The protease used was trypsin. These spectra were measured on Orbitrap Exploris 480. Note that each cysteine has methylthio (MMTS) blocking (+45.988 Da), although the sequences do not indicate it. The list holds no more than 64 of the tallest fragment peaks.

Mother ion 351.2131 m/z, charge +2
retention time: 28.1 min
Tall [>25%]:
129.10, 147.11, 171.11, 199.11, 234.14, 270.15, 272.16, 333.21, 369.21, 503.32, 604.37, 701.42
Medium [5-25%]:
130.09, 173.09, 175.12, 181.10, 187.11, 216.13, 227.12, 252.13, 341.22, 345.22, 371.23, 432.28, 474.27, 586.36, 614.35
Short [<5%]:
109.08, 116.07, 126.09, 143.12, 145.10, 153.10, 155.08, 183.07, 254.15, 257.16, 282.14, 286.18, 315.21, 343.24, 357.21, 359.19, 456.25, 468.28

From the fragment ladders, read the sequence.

The precursor appears at m/z 351.2131 with charge 2+; its neutral mass is 700.412 Da.

Reading the y ions from the C-terminus, with water plus a proton (19.018) as the start:
y1 147.11: +128.09 = K
y2 234.14: +87.03 = S
y3 333.21: +99.07 = V
y4 432.28: +99.07 = V
y5 503.32: +71.04 = A
y6 604.37: +101.05 = T
Last y ion to whole peptide (MH+): 97.05 = P

Reading from the N-terminal end, the b series starts at a proton (1.007):
b2 199.11: +198.10 = possibly P + T
b4 369.21: +170.10 = possibly A + V, or G + L/I
b5 468.28: +99.07 = V
Mass difference, last b ion to MH+ minus H2O: 215.13 = possibly K + S

We match the spectrum to PTAVVSK, calculated mass 700.412 Da.

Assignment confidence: very high, 99%
Interpreted peaks: y1-H2O at 129.10; y1-NH3 at 130.09; internal TA-CO at 145.10; y1 at 147.11; internal TA-H2O at 155.08; a2 at 171.11; internal TA at 173.09; b2-H2O at 181.10; internal VS at 187.11; b2 at 199.11; y2-H2O at 216.13; y2 at 234.14; b3-H2O at 252.13; internal TAV-H2O at 254.15; internal TAV at 272.16; internal VVS at 286.18; y3-H2O at 315.21; y3 at 333.21; a4 at 341.22; internal AVVS at 357.21; b4 at 369.21; internal TAVV at 371.23; y4 at 432.28; b5 at 468.28; y5 at 503.32; y6-H2O at 586.36; y6 at 604.37; prec at 701.42